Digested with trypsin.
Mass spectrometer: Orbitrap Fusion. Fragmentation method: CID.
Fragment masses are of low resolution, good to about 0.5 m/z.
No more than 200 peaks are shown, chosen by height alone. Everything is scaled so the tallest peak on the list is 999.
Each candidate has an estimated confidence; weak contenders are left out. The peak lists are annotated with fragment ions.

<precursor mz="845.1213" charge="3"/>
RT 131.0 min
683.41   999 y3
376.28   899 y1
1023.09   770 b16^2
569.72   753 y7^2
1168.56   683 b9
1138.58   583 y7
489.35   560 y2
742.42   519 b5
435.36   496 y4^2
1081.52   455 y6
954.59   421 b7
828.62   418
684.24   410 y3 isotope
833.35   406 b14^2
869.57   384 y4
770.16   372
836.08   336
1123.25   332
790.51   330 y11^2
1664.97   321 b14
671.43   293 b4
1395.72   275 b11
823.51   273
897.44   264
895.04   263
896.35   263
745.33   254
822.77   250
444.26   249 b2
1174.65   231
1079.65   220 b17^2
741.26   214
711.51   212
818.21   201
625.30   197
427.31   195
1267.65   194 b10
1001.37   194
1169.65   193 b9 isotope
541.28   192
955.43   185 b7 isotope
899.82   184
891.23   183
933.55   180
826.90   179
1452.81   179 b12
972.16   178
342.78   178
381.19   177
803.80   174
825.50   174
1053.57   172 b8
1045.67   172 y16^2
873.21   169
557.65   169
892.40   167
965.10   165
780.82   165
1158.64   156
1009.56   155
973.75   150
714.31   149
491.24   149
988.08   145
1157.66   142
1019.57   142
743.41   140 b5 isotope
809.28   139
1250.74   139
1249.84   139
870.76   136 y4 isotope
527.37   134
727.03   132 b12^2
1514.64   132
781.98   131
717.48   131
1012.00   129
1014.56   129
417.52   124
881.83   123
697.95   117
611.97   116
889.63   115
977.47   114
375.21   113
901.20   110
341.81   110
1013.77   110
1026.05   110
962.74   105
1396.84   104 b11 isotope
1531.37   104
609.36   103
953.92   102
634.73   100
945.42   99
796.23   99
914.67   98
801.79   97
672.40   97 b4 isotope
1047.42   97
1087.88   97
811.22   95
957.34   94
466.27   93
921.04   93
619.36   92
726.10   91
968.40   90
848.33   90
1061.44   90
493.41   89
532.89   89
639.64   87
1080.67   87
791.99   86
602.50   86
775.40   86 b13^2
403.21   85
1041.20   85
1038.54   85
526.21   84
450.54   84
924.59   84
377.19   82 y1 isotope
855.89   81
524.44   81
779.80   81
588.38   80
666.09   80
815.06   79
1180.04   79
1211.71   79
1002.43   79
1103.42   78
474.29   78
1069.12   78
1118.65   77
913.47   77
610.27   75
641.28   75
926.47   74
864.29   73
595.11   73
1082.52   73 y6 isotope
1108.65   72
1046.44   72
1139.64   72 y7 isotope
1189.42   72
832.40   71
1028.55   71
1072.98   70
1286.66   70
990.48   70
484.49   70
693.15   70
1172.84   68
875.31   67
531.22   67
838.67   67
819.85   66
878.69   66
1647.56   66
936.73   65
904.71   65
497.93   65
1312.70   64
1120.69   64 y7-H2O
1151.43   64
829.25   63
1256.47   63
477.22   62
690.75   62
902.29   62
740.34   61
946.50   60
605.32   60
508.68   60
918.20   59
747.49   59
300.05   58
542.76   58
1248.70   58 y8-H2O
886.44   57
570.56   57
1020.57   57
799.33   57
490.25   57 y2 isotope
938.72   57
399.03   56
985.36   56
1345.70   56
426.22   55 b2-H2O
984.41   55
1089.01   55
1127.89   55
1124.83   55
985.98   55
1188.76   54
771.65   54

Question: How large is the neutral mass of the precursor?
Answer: From (m/z − 1.00728) × 3 we get 2532.342 Da.

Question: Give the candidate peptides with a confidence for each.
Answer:
- [+229.1629]-VDINAPDVDVQGPDWH[+57.0215]LK[+229.1629] | 85%

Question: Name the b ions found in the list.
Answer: b2, b4, b5, b7, b8, b9, b10, b11, b12, b13, b14, b16 and b17.

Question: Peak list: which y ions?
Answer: y1, y2, y3, y4, y6, y7, y11 and y16.

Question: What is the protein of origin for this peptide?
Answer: Neuroblast differentiation-associated protein AHNAK (AHNAK, Q09666), residues 3132 to 3149.

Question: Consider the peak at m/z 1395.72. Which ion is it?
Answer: The signal at m/z 1395.72 is annotated b11: the first 11 residues (VDINAPDVDVQ), charge 1+.